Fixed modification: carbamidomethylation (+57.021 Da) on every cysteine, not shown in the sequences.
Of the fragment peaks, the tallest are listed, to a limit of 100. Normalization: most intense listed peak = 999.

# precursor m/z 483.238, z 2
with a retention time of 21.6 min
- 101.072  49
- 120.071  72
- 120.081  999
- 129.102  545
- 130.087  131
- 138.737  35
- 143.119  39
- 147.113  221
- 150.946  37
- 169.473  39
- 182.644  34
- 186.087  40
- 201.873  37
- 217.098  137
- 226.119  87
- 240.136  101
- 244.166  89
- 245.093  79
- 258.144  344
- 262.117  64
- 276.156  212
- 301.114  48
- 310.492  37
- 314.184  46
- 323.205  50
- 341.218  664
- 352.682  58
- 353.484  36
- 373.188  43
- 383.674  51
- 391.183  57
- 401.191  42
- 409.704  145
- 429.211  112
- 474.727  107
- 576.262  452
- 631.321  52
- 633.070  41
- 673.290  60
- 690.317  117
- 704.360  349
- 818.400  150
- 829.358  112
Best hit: FNKGQDEK (99%)
Calculated monoisotopic mass: 964.4614 Da
Explained intensity: 72%
Cleavages seen: 6 of 7
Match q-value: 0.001
Precursor neutral mass: 964.461 Da
Order not shown by the fragments: G4-Q5
Peaks accounted for: 120.081 is imm. F, 129.102 is y1-H2O, 576.262 is y5, 704.360 is y6, 258.144 is y2-H2O, 147.113 is y1, 276.156 is y2, 818.400 is y7, 409.704 is y7++, 130.087 is y1-NH3, 690.317 is b6, 429.211 is int KGQD, 474.727 is parent-NH3++, 245.093 is b2-NH3, 262.117 is b2, 673.290 is b6-NH3, 352.682 is y6++, 391.183 is y3, 101.072 is imm. Q, 301.114 is int GQD, 314.184 is int KGQ, 373.188 is b3-NH3, 401.191 is y7-NH3++, 186.087 is int GQ

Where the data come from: Proteolysis: trypsin. The mass spectrometer used was Q Exactive, with HCD as the fragmentation method.